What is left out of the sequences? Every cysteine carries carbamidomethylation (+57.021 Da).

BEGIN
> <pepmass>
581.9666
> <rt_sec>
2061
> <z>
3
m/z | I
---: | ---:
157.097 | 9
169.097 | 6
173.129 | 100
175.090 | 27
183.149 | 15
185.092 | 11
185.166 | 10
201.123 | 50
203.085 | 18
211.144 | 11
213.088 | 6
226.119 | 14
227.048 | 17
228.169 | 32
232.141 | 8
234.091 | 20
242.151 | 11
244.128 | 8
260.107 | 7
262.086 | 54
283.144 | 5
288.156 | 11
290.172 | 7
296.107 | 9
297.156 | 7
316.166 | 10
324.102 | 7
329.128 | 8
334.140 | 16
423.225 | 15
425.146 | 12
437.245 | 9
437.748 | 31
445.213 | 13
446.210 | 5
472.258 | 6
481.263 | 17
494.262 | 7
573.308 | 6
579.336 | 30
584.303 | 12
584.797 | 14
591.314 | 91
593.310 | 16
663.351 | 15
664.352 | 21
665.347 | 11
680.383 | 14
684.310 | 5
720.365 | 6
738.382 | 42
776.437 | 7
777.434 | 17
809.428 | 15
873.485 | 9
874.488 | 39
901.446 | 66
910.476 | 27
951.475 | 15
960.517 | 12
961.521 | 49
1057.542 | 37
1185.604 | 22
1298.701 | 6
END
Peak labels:
232.141  y2 +GR
579.336  y5 +PHL
290.172  y5^2
680.383  y6 +T
809.428  y7 +E
910.476  y8 +T
1057.542  y9 +F
1185.604  y10 +Q
593.310  y10^2
203.085  b2 +MA
260.107  b3 +G
446.210  b5 +SV
584.303  y10-H2O^2
584.797  y10-NH3^2
329.128  b4-H2O
175.090  a2
226.119  int GSV-H2O
244.128  int GSV
Match: MAGSVIQFTETPHLGR - confident, 99%
Modified residues: none
Calculated mass: 1742.8774 Da
Error: +0.3 ppm
Bond coverage: 10 of 15
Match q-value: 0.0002
Taxon: Equus caballus
Precursor neutral mass: 1742.878 Da
Probably mixed in: TVSPLASNMLK (2+, m/z 580.82): b2 201.123, b3 288.156, y6 663.351, y7 776.437, y8 873.485, b9 901.446, y9 960.517

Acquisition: Species sampled: Equus caballus. Recorded for this sample: material: seminal plasma. Digest: trypsin. Data were collected with HCD fragmentation on Q Exactive HF.